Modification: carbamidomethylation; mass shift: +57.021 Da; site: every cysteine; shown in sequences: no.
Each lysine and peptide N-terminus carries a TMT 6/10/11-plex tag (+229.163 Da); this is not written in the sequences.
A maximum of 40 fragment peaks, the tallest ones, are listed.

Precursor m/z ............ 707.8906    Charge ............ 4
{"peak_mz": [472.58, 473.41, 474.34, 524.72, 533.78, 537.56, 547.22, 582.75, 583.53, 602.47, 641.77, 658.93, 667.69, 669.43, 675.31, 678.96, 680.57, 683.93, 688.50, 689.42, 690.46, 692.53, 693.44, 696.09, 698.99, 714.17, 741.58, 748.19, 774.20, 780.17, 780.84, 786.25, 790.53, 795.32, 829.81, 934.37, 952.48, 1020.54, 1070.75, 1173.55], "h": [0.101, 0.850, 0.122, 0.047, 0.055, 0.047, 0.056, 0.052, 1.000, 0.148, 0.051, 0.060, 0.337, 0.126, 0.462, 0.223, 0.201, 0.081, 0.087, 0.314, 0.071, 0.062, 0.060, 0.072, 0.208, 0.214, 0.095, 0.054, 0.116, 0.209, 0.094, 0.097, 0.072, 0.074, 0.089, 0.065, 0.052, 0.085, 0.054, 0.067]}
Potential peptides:
1. LKPAPTVPAAPSS(+79.97)PDATSEPK (prob. 0.75)
2. LKPAPTVPAAPS(+79.97)SPDATSEPK (prob. 0.25)
Measured neutral mass: 2827.533 Da
Fragment annotation, assuming the first: 473.41 y2; 474.34 y2 iso1; 537.56 y8++; 583.53 b7++; 602.47 y3; 667.69 b9++; 689.42 y4; 690.46 y4 iso1; 786.25 b12-H2O++; 790.53 y5; 795.32 b12++; 829.81 b13-H3PO4++ or y20+++; 1020.54 b16++; 1070.75 b17++

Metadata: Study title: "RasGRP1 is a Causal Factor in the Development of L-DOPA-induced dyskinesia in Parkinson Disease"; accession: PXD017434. Source species: Mus musculus. The study asks how striatal RasGRP1 contributes to L-DOPA-induced dyskinesia in a 6-hydroxydopamine lesioned mouse model of Parkinson disease. Striatum from wild type and RasGRP1 knockout mice treated with L-DOPA was analysed by TMT-labelled phosphoproteomics, with both genotypes multiplexed in each plex. Digest: trypsin. MS instrument: Orbitrap Fusion | fragmentation: CID. Fragments were measured at unit resolution, so match them within 0.5 m/z.